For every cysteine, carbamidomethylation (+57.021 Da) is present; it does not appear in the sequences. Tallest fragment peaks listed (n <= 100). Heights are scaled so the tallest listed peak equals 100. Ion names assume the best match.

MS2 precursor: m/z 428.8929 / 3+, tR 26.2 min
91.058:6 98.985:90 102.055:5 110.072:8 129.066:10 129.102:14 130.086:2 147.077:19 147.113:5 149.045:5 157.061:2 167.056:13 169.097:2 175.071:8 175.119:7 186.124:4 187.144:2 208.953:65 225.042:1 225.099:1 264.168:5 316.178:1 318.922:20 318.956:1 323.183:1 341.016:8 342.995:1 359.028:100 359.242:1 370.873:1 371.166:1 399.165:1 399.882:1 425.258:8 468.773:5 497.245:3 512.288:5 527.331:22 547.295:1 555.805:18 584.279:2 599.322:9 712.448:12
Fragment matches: immonium H 110.072; a2 147.077; b2-18 157.061; b2 175.071; y1 175.119; y5^2 264.168; int(HGK) 323.183; y3 359.242; y11^3 370.873; b8-17^2 371.166; int(SSSH) 399.165; y12^3 399.882; y8^2 425.258; y9^2 468.773; y10^2 512.288; y5 527.331; y11-17^2 547.295; y11^2 555.805; y12^2 599.322; y7 712.448
Best candidate: SSSSSHGKPALAR (confidence 99%)
PTMs: none
Elemental formula: C52H89N19O19
Explained intensity: 27%
Cleavages seen: 9 of 12
Observed mass: 1283.657 Da

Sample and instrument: Sampled organism(s): Drosophila melanogaster. Anti-Myc µMACS immunoprecipitation from whole larval lysate, SDS elution, trypsin digestion, nanoLC-MS/MS on EASY-nLC 1000 with Q Exactive Plus; Mascot/Proline identification, spectral-count quantification with an edgeR negative-binomial test. The digesting enzyme was trypsin.